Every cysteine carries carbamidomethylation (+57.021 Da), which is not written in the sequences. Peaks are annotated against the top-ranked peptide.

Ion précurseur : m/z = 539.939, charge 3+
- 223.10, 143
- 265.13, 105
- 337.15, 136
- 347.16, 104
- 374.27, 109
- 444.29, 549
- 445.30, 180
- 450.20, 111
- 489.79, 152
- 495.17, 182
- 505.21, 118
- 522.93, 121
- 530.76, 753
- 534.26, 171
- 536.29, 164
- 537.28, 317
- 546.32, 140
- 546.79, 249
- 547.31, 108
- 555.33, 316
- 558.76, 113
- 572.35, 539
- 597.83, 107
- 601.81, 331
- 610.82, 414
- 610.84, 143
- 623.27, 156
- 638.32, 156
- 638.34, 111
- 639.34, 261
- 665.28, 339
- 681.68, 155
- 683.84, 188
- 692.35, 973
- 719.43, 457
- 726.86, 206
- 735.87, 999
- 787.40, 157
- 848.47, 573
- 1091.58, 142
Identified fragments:
444.29 y4
572.35 y5 +Q
719.43 y6 +F
848.47 y7 +E
1091.58 y9 +DK
610.82 y10(2+) +E
692.35 y11(2+) +Y
735.87 y12(2+) +S
450.20 b7(2+)
623.27 b10(2+) +FQA
555.33 y5-NH3
537.28 y9-H2O(2+)
601.81 y10-H2O(2+)
683.84 y11-NH3(2+)
726.86 y12-H2O(2+)
534.26 precursor-NH3(3+)
495.17 SYED internal
Proposed sequence: FSYEDKEFQAVVR (confidence 99%)
Modifications: none
Molecular formula: C74H108N18O23
Explained intensity: 62%
Bonds covered: 9 of 12
Source protein: Cytochrome P450 2S1 (CYP2S1, Q96SQ9)
Protein positions: 191-203
Species: Homo sapiens
Neutral mass: 1616.795 Da

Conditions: Species in the dataset: Homo sapiens and Sus scrofa domesticus. The peptides result from digestion with trypsin. MS used: Bruker Daltonics timsTOF series.